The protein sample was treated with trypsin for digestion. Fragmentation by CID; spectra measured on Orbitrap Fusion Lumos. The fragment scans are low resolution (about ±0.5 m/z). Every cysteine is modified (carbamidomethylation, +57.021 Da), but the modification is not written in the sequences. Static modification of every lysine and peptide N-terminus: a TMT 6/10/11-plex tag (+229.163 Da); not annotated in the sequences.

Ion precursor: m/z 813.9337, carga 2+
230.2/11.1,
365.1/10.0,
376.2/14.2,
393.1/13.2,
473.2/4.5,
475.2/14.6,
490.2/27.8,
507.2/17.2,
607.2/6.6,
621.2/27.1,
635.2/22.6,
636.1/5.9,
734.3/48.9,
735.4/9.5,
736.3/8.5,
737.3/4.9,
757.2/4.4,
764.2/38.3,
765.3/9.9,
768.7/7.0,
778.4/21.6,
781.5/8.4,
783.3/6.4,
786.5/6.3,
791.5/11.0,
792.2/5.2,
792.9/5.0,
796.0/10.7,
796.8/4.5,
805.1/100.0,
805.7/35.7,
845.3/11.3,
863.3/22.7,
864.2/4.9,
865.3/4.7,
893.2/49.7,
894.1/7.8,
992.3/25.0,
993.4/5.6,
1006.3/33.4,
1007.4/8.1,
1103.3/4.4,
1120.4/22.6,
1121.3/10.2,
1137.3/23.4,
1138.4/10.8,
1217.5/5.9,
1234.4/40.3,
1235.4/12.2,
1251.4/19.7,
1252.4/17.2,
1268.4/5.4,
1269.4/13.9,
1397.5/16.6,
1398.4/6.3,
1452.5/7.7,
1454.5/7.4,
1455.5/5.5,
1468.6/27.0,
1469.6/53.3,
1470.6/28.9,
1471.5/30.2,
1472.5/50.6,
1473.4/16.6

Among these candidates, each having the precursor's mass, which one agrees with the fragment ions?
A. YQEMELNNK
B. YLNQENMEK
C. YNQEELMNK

C: YNQEELMNK. b and y ions that find a matching peak: 7 for A, 7 for B and 16 for C.

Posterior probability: 0.99
Fragment ions: y1 (376.2), y2 (490.2), y3 (621.2), y4 (734.3), y5 (863.3), y6 (992.3), y7 (1120.4), y8 (1234.4), b1 (393.1), b2 (507.2), b3 (635.2), b4 (764.2), b5 (893.2), b6 (1006.3), b7 (1137.3), b8 (1251.4), y2-NH3 (473.2), y5-H2O (845.3), y7-NH3 (1103.3), y8-NH3 (1217.5), a1 (365.1), a3 (607.2), p-H2O++ (805.1), p-NH3++ (805.7), b3 13C (636.1), y4 13C (735.4), b4 13C (765.3), y5 13C (864.2), b5 13C (894.1), y6 13C (993.4), b6 13C (1007.4), y7 13C (1121.3), b7 13C (1138.4), y8 13C (1235.4), b8 13C (1252.4)